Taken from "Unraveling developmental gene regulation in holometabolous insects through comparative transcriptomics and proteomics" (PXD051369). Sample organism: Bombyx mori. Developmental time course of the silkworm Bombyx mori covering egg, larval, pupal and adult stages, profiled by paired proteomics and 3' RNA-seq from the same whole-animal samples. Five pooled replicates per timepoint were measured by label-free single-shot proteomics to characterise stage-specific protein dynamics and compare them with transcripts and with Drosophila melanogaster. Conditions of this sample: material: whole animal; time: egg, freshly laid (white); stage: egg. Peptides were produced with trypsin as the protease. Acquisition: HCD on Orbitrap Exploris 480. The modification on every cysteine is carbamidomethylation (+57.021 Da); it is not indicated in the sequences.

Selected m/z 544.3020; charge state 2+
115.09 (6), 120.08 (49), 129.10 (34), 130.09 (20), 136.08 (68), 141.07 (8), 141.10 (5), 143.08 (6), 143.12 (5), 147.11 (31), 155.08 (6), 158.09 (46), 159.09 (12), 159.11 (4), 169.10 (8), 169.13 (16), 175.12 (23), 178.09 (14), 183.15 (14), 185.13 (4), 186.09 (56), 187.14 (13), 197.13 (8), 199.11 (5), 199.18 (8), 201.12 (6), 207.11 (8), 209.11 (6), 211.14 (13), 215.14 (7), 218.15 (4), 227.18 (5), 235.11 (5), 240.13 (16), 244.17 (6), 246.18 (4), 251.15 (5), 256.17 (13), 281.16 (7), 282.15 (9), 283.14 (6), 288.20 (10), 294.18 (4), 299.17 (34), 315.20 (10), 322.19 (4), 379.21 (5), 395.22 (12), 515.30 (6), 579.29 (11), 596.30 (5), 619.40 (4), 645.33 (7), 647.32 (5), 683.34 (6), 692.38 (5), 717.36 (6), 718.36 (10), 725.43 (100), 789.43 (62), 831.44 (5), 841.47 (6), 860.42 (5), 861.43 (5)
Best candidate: NAIPIIM(+15.99)SGR
Certainty: very strong, 98%
Lower-ranked matches: n/a
Mods: oxidation on M7
Calculated monoisotopic mass: 1086.5856 Da
Mass error: +3.6 ppm
Bond coverage: 5 of 9
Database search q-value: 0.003
Neutral mass: 1086.589 Da
Stretches of unproven order: N1-A2, I6-G9
Peak assignments:
a2+: 158.09
y1+: 175.12
b2+: 186.09
b3-H2O+: 281.16
b3-NH3+: 282.15
b3+: 299.17
y7++: 395.22
y5-CH4SO+: 515.30
y5+: 579.29
y6+: 692.38
y7-CH4SO+: 725.43
y7+: 789.43